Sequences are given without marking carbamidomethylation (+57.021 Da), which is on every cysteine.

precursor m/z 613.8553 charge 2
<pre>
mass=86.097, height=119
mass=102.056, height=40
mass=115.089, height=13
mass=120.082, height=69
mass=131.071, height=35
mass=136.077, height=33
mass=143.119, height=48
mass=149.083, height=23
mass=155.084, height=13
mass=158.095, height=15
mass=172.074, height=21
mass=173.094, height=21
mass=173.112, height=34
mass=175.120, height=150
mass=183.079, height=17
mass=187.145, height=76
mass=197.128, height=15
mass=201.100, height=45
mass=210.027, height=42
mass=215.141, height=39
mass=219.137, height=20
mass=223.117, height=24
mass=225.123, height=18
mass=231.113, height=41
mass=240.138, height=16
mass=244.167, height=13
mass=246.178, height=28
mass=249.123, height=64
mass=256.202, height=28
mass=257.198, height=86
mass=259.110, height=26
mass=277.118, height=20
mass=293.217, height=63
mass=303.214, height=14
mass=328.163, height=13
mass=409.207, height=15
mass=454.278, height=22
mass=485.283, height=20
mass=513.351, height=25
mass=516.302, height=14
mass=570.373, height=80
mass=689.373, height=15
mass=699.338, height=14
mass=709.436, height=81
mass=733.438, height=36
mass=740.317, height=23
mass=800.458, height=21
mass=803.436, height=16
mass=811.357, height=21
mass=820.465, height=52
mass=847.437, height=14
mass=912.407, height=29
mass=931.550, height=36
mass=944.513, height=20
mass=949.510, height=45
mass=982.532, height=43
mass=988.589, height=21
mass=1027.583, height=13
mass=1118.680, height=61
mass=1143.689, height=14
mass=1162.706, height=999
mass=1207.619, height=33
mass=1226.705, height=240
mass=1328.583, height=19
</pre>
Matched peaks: 175.120 -> y1 +R; 709.436 -> y6; 215.141 -> b2 +TI; 158.095 -> y1-NH3; 197.128 -> b2-H2O; 454.278 -> b4-CH4SO; 988.589 -> b9-CH4SO; 187.145 -> a2; 1226.705 -> precursor; 86.097 -> imm L/I
Possible peptides:
1. TIM[Oxidation]RPPQVLR, 90%
Modified residues: oxidation on M3; Molecular formula: C53H95N17O14S; Calculated monoisotopic mass: 1225.6965 Da; Mass error: -0.4 ppm; Matched intensity: 23%; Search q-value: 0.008

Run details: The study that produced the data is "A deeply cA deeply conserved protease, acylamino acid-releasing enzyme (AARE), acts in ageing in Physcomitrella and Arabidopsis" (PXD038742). enzyme=trypsin. Run on Q Exactive.